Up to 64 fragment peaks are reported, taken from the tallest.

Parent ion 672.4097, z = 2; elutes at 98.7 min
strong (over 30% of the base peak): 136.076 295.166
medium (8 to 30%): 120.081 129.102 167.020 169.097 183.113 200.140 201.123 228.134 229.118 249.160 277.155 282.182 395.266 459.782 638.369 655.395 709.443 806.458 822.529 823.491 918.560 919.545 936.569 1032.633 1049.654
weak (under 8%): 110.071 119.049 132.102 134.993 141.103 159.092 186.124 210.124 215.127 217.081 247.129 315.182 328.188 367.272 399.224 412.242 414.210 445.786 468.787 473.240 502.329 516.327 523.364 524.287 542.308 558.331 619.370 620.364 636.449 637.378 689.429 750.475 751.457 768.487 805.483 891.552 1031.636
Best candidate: QVWKIPAILYL
Posterior probability: 99%
Chemical formula: C68H106N14O14
Mass error: +2.6 ppm
Explained intensity: 66%
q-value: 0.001
Protein: Proteasome assembly chaperone 1 (PSMG1, O95456)
Neutral mass: 1342.805 Da
Interpreted peaks: Imm-Y (136.08), y2 (295.17), b8 (936.57), b8-NH3 (919.55), a2 (200.14), b7 (823.49), b5-NH3 (638.37), b5 (655.40), b9 (1049.65), int(IPA) (282.18), int(IPAI) (395.27), b7-NH3 (806.46), b9-NH3 (1032.63), b2 (228.13), int(PA) (169.10), y2-H2O (277.16), b8-H2O^2 (459.78), b8-H2O (918.56), Imm-W (159.09), y1 (132.10), int(WK) (315.18), b5-H2O (637.38), b9-H2O (1031.64), b4 (542.31), b3 (414.21), b8^2 (468.79), int(PA-CO) (141.10), y6 (689.43), b7-H2O (805.48), b2-H2O (210.12), int(PAILY) (558.33), b7^2 (412.24), b9-H2O^2 (516.33)

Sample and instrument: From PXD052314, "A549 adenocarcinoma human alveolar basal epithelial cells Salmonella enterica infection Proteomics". The study covers Escherichia coli and Homo sapiens. Sample details: strain: A549; material: cells. Protease: none. Acquired on Orbitrap Exploris 480 with HCD.